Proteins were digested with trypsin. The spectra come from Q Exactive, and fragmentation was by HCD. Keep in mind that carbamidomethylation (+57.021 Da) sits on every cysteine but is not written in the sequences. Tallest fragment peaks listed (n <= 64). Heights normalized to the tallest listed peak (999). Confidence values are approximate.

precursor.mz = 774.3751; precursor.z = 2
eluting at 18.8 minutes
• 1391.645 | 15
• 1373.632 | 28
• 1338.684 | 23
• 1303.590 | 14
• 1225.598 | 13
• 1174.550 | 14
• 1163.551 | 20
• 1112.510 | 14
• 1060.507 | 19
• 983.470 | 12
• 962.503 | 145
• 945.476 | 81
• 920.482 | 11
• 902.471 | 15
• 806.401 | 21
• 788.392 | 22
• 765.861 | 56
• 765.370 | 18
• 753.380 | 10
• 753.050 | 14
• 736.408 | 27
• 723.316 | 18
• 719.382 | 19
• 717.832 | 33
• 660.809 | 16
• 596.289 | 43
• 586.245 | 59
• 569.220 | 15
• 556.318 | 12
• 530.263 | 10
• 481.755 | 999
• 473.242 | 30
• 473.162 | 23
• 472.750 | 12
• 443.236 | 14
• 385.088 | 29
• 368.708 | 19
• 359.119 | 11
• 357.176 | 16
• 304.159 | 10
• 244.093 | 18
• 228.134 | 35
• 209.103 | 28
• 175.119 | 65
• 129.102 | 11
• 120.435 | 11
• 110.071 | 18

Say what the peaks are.
y1 175.12
y2 304.16
y5 736.41
y7 962.50
y7^2+ 481.76
y9^2+ 596.29
y10^2+ 660.81
y11^2+ 717.83
b2 228.13
b3 357.18
b5 586.25
b11 1373.63
y3-NH3 443.24
y4-NH3 556.32
y5-NH3 719.38
y7-NH3 945.48
y7-H2O^2+ 472.75
y7-NH3^2+ 473.24
y8-NH3 1060.51
y8-H2O^2+ 530.26
y9-NH3 1174.55
y10-NH3 1303.59
b5-NH3 569.22
precursor-H2O^2+ 765.37
precursor-NH3^2+ 765.86
internal-NE 244.09
internal-END 359.12
internal-NEND 473.16
internal-PEYIRE 788.39

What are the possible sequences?
INENDPEYIRER
How sure: 99%

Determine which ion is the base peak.
Identity of m/z 481.755: y7^2+ - the last 7 residues (PEYIRER), charge 2+.